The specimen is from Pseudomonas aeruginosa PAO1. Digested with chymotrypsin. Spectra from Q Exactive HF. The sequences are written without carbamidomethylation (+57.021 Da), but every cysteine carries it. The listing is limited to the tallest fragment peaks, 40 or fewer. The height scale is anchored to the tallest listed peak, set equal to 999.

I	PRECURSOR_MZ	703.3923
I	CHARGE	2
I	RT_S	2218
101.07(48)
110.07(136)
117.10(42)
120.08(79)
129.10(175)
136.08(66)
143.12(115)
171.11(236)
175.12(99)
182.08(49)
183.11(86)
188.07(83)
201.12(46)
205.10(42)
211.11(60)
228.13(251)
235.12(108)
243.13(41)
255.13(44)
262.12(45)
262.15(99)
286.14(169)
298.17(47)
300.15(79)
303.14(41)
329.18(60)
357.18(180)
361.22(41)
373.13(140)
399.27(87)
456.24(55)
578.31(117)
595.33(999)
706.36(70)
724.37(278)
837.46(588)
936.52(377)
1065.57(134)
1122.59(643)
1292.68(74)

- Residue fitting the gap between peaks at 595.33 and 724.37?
  Delta = 129.04; match: glutamate (E) (residue mass 129.04).

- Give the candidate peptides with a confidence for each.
  IGIGEVLEPHVSR (confidence 99%)

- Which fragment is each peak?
  595.33: y5; 1122.59: y10; 837.46: y7; 936.52: y8; 724.37: y6; 228.13: int GIG; 171.11: b2; 357.18: int GIGE; 286.14: int GEV; 110.07: immonium H; 1065.57: y9; 578.31: y5-NH3; 143.12: a2; 235.12: int PH; 262.15: y2; 175.12: y1; 300.15: int IGE; 706.36: y6-H2O; 361.22: y3; 243.13: int LE

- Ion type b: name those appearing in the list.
  b2.